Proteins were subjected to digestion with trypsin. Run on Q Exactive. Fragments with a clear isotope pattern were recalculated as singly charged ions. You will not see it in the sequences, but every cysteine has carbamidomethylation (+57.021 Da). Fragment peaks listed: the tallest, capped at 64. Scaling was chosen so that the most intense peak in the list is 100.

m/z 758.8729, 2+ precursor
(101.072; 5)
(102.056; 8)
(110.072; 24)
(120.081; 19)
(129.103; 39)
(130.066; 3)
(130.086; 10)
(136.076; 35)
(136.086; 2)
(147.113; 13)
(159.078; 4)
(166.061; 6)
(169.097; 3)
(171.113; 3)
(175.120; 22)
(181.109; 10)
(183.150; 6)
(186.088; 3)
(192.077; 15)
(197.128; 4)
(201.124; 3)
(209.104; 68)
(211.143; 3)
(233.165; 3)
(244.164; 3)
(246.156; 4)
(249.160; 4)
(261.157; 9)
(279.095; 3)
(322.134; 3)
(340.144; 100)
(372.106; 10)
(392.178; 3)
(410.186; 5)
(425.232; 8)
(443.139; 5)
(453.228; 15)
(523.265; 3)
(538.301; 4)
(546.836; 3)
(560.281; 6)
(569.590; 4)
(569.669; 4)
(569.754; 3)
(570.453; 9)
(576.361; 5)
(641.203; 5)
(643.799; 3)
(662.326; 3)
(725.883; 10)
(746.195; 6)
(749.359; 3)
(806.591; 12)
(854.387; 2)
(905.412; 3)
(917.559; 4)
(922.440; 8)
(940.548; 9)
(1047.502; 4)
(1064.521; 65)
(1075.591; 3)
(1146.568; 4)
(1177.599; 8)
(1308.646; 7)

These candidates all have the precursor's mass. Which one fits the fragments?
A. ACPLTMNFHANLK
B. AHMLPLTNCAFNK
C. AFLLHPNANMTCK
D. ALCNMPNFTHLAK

B. Match counts for b and y ions: 1 for A, 9 for B, 1 for C and 1 for D.

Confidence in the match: 0.99
Peaks accounted for: 110.072 is imm H | 120.081 is imm F | 129.103 is y1-H2O | 130.086 is y1-NH3 | 147.113 is y1 | 181.109 is a2 | 183.150 is internal-LP-CO | 209.104 is b2 | 211.143 is internal-LP | 261.157 is y2 | 322.134 is b3-H2O | 340.144 is b3 | 425.232 is a4 | 453.228 is b4 | 854.387 is y7 | 1047.502 is y9-NH3 | 1064.521 is y9 | 1177.599 is y10 | 1308.646 is y11